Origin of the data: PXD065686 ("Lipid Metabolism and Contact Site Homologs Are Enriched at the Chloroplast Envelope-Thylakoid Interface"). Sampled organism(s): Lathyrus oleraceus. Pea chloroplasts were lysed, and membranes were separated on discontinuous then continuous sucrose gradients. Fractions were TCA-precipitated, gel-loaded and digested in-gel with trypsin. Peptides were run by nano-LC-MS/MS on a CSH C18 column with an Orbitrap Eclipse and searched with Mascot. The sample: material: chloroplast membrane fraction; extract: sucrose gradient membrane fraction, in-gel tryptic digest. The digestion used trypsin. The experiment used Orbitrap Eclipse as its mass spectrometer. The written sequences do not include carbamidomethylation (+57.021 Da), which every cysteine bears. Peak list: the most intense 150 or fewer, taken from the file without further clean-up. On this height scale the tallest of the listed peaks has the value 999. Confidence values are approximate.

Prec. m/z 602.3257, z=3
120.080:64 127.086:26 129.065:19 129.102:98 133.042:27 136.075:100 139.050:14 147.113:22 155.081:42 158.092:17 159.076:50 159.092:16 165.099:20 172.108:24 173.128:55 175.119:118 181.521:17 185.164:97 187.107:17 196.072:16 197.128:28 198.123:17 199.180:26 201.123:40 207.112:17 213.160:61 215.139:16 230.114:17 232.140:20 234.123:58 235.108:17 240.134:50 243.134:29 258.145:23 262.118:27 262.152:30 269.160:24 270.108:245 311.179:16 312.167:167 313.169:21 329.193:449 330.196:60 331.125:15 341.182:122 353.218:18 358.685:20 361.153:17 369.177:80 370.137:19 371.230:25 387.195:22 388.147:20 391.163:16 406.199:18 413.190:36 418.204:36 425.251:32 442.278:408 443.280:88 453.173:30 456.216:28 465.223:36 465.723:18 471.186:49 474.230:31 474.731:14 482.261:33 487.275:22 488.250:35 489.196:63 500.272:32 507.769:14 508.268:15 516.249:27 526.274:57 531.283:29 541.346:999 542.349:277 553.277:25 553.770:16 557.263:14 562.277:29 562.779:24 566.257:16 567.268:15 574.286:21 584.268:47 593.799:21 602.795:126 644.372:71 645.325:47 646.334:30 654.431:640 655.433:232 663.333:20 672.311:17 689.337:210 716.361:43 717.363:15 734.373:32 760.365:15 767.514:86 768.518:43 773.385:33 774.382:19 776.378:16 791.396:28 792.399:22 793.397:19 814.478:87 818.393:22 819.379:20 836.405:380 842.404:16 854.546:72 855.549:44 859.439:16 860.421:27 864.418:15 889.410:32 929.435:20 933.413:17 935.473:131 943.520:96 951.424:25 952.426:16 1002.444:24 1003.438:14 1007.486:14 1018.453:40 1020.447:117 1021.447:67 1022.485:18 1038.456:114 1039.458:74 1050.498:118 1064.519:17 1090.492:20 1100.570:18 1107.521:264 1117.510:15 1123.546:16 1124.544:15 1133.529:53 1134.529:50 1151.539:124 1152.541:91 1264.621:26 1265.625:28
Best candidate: EKLEYAGCSLIVLPGR
Match probability: 0.99
Modifications: only the fixed ones
Chemical formula: C80H133N21O24S
Monoisotopic mass: 1803.9553 Da
Matched intensity: 61%
Backbone bonds with an ion: 14 of 15
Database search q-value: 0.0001
Protein match: Large ribosomal subunit protein uL15c (RPL15, P31165)
Residues: 209-224
Organism: Pisum sativum
Neutral mass: 1803.955 Da
Order not fixed by the main ion series: E1-K2
Assigned peaks: y1 at 175.119, y2 at 232.140, y3 at 329.193, y3++ at 165.099, y4 at 442.278, y5 at 541.346, y6 at 654.431, y7 at 767.514, y8 at 854.546, b2 at 258.145, b3 at 371.230, b4 at 500.272, b5 at 663.333, b6 at 734.373, b7 at 791.396, b8 at 951.424, b9 at 1038.456, b10 at 1151.539, b11 at 1264.621, y1-NH3 at 158.092, y3-NH3 at 312.167, y4-NH3 at 425.251, b2-H2O at 240.134, b3-H2O at 353.218, b4-H2O at 482.261, b5-H2O at 645.325, b6-H2O at 716.361, b6-H2O++ at 358.685, b7-H2O at 773.385, b7-H2O++ at 387.195, b8-H2O at 933.413, b9-H2O at 1020.447, b10-H2O at 1133.529, b10-H2O++ at 567.268, a10 at 1123.546, int(PG-CO) at 127.086, int(AG) at 129.065, int(PG) at 155.081, int(SL-CO) at 173.128, int(IV-CO) at 185.164, int(SL) at 201.123, int(YA-CO) at 207.112, int(IV) at 213.160, int(LE-CO) at 215.139, int(YA) at 235.108, int(LE) at 243.134, int(CSL) at 361.153, int(LEY) at 406.199, immonium C(cam) at 133.042, immonium Y at 136.075, y3-NH3 isotope at 313.169, y3 isotope at 330.196, y4 isotope at 443.280, y5 isotope at 542.349, b5-H2O isotope at 646.334, y6 isotope at 655.433, b6-H2O isotope at 717.363, y7 isotope at 768.518, b7-H2O isotope at 774.382, b7 isotope at 792.399, b7 2nd isotope at 793.397, y8 isotope at 855.549, b8 isotope at 952.426, b9-H2O isotope at 1021.447, b9 isotope at 1039.458, a10 isotope at 1124.544, b10-H2O isotope at 1134.529, b10 isotope at 1152.541, b11 isotope at 1265.625